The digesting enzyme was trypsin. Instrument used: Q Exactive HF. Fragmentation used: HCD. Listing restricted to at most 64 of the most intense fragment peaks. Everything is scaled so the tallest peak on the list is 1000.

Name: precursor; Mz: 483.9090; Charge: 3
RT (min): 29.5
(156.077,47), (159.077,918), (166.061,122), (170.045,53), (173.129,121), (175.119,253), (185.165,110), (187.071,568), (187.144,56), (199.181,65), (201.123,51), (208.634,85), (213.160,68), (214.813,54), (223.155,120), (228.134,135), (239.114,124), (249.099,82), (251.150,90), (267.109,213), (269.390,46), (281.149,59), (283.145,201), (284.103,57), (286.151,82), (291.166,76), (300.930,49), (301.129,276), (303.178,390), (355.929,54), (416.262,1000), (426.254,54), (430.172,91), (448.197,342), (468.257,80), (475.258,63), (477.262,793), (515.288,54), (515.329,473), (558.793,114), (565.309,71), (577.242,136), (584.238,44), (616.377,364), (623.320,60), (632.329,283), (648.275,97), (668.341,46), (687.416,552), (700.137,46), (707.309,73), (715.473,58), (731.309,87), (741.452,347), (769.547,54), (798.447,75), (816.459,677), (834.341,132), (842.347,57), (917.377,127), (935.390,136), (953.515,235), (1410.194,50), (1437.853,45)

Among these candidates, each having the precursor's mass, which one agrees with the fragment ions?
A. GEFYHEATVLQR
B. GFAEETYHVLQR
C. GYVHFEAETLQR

A: GEFYHEATVLQR. Matching the b and y ions to the spectrum gives 15 for A, 7 for B and 4 for C.

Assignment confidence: confident
Assignments: y1 at 175.12, y2 at 303.18, y3 at 416.26, y3(2+) at 208.63, y4 at 515.33, y5 at 616.38, y6 at 687.42, y7 at 816.46, y8 at 953.52, y8(2+) at 477.26, y9(2+) at 558.79, y10(2+) at 632.33, b2 at 187.07, b7 at 834.34, b8 at 935.39, y2-NH3 at 286.15, y7-H2O at 798.45, y8-H2O(2+) at 468.26, y10-H2O(2+) at 623.32, b8-H2O at 917.38, a2 at 159.08, internal TV-CO at 173.13, internal VL-CO at 185.17, internal TV at 201.12, internal VL at 213.16, internal HE-CO at 239.11, internal HE-H2O at 249.10, internal HE at 267.11, internal YH at 301.13, internal YHE at 430.17, internal FYH at 448.20, internal EFYH at 577.24